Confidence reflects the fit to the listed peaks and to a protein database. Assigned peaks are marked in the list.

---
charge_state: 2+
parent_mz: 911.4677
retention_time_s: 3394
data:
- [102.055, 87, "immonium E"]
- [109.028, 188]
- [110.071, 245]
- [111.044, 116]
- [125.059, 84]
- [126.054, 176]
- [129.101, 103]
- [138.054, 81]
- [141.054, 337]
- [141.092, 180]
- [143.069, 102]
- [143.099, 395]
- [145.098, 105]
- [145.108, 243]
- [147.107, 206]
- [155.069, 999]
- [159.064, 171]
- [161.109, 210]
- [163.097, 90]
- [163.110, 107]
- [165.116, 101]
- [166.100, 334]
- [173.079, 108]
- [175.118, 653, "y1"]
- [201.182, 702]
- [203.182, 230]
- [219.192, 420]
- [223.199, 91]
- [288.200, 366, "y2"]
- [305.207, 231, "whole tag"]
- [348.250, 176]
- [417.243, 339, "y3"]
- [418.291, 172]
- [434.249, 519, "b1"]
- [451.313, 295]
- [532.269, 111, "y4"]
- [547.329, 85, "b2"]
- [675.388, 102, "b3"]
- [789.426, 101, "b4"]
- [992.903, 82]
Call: (itraq8)-ELQNMLQEDELR - 0.99
Monoisotopic mass: 1820.9245 Da
Matched intensity: 27%
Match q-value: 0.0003
Protein match: ADP ribosylation factor 4 (Arf4, P40945)
Residues: 106-117
Species: Drosophila melanogaster

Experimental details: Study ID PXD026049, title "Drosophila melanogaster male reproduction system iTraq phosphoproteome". The sample originates from Drosophila melanogaster. enzyme=trypsin. Tandem mass spectra were obtained on Q Exactive HF by means of HCD fragmentation.